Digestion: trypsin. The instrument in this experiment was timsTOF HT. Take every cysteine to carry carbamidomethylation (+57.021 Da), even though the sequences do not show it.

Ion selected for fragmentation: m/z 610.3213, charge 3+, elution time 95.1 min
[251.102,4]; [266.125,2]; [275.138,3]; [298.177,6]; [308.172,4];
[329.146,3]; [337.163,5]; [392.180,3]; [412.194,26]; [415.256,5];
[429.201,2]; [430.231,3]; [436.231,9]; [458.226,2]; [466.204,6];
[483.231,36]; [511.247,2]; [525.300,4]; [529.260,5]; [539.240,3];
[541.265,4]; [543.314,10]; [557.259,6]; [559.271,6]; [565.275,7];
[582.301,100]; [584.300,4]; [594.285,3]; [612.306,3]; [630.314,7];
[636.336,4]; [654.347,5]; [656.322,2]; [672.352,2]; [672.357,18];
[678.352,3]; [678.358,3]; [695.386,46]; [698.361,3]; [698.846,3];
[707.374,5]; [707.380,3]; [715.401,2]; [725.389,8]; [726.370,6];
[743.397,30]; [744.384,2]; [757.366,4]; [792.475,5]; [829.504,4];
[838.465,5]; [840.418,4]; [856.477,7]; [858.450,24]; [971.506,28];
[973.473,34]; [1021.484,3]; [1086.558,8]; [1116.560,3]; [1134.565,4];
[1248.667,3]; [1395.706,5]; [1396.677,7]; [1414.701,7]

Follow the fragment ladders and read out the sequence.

Since the precursor at m/z 610.3213 has charge 3+, its neutral mass is 1827.942 Da.

y series read C-terminus first; origin at water plus a proton (19.018):
y2 275.138: +256.120 = a gap consistent with Q + Q
y3 412.194: +137.056 = H
y4 483.231: +71.037 = A
y5 582.301: +99.070 = V
y6 695.386: +113.085 = L/I
y7 858.450: +163.064 = Y
y8 973.473: +115.023 = D
y9 1086.558: +113.085 = L/I
y 1414.701: +328.143 = a gap, left open
Subtract the last y ion from the whole peptide (MH+): 414.25 = a gap, left open

Start at 1.007 (a proton) and follow the b series from the N-terminus:
b 415.256: +414.249 = a gap, left open
b 543.314: +128.058 = Q
b 672.357: +129.043 = E
b 743.397: +71.040 = A
b 856.477: +113.080 = L/I
b 971.506: +115.029 = D
b 1134.565: +163.059 = Y

What the steps support is {414.249}QEALDYLVAH{256.120}; they leave the rest open. Leu and Ile weigh the same, so both are written L.

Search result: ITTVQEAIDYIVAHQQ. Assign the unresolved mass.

The gap of 414.249 is ITTV, calculated 414.248.
The gap of 256.120 is QQ, calculated 256.117.
Whole peptide: calculated 1827.937 Da, measured 1827.942.

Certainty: 0.99
Labelled peaks:
- 582.301: y5
- 695.386: y6
- 483.231: y4
- 973.473: y8
- 743.397: b7
- 971.506: b9
- 412.194: y3
- 858.450: y7
- 672.357: b6
- 543.314: b5
- 436.231: internal-VAHQ
- 725.389: b7-H2O
- 1086.558: y9
- 856.477: b8
- 1396.677: y12-H2O
- 565.275: y5-NH3
- 1414.701: y12
- 726.370: b7-NH3
- 298.177: b3-H2O
- 466.204: y4-NH3
- 337.163: internal-AHQ
- 654.347: b6-H2O
- 415.256: b4
- 838.465: b8-H2O
- 308.172: internal-VAH
- 525.300: b5-H2O
- 1134.565: b10
- 329.146: internal-QEA
- 1116.560: b10-H2O
- 698.846: y12-H2O²⁺
- 430.231: internal-TTVQ
- 678.358: y6-NH3
- 392.180: internal-IDY
- 275.138: y2
- 715.401: a7
- 266.125: internal-HQ
- 458.226: internal-TVQE
- 429.201: internal-EAID